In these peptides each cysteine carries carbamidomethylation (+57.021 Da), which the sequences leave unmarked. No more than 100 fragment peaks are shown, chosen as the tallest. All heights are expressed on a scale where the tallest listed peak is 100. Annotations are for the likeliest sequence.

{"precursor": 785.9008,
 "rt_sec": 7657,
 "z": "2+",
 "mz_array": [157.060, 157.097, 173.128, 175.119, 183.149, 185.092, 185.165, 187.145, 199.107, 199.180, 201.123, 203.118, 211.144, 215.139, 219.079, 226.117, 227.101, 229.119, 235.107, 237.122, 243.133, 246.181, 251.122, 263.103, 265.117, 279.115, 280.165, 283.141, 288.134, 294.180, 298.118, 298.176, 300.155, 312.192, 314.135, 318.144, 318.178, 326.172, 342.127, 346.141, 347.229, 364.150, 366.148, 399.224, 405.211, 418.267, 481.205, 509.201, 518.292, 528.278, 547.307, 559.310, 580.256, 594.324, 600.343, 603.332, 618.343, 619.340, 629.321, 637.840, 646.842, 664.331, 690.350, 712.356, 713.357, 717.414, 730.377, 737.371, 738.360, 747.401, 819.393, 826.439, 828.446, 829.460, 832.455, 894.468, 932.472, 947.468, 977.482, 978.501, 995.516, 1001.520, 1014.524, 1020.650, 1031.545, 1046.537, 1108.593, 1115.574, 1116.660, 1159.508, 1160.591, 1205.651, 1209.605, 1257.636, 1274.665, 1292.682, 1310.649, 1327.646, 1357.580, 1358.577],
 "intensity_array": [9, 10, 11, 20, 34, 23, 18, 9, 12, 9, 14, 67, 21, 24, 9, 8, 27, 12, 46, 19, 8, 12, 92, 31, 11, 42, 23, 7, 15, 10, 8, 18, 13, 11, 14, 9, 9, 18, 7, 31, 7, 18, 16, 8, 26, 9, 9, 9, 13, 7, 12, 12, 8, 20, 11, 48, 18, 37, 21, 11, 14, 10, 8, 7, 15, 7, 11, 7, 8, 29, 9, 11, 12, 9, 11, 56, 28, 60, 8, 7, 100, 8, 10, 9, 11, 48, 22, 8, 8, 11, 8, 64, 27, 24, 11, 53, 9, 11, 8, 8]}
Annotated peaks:
- y3 +GNK, 318.178
- y4 +S, 405.211
- y5 +L, 518.292
- y6 +T, 619.340
- y7 +Q, 747.401
- y8 +F, 894.468
- y9 +T, 995.516
- y10 +L, 1108.593
- y11 +P, 1205.651
- y11^2, 603.332
- y12 +S, 1292.682
- y12^2, 646.842
- y13^2 +M, 712.356
- b2 +FM, 279.115
- b3 +S, 366.148
- b12, 1310.649
- y7-17, 730.377
- y9-17, 978.501
- y11-18^2, 594.324
- y12-18, 1274.665
- y12-18^2, 637.840
- a2, 251.122
- int(SPL-18), 280.165
- int(PLT-18), 294.180
- int(SPL), 298.176
- int(PLT), 312.192
- int(SPLT), 399.224
Candidate: FMSPLTFQTLSGNK
Certainty: almost certain
Formula: C71H111N17O21S | Precursor error: +0.6 ppm | Protein's organism: Aquifex aeolicus | Measured neutral mass: 1569.787 Da | Residues whose order the peaks leave open: N13-K14

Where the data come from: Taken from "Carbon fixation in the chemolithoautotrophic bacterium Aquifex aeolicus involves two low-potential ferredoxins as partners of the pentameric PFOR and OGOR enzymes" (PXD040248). Sample: Aquifex aeolicus. Sample conditions: strain: VF5; material: cells; medium: SME mineral medium with thiosulfate under H2/CO2; time: late exponential phase; extract: total protein extract (5% SDS), S-Trap digestion. Peptides were produced with trypsin as the protease. Instrument used: Q Exactive. Fragmentation used: HCD.